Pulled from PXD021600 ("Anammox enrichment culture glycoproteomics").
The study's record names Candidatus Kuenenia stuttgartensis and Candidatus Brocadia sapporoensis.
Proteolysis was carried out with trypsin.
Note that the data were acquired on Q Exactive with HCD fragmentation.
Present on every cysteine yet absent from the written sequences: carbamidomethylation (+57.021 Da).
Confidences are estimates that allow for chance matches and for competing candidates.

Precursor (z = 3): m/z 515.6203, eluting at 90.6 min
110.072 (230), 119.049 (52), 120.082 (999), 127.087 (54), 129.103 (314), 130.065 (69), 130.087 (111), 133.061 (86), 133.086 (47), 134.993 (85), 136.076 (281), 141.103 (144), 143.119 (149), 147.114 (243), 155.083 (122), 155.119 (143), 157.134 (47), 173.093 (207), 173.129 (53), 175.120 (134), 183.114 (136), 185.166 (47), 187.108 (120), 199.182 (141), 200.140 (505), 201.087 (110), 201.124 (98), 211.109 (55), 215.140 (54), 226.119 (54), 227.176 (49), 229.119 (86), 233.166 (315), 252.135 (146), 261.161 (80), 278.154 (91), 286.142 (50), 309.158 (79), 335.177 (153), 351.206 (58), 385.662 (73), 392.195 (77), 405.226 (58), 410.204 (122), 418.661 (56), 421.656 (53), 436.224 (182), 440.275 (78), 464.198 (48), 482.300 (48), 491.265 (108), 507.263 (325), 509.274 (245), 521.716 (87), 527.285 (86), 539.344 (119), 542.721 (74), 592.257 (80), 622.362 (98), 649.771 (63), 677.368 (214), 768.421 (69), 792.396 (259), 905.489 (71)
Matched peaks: 147.114: y1 +K, 278.154: y2 +M, 335.177: y3 +G, 436.224: y4 +T, 507.263: y5 +A, 677.368: y7 +GI, 792.396: y8 +D, 905.489: y9 +I, 527.285: b6, 129.103: y1-H2O, 130.087: y1-NH3, 309.158: b4-H2O, 410.204: b5-H2O, 509.274: b6-H2O, 622.362: b7-H2O, 226.119: internal GPA, 286.142: internal IDG, 482.300: internal PATVI
Candidate: TGPATVIIDGIATGMK
Match confidence: 0.99
Mods: none | Monoisotopic mass: 1543.8280 Da | Matched intensity: 32% | Organism: Kuenenia stuttgartiensis | Neutral mass: 1543.839 Da | Residues the ladder does not order: T1-V6, G10-I11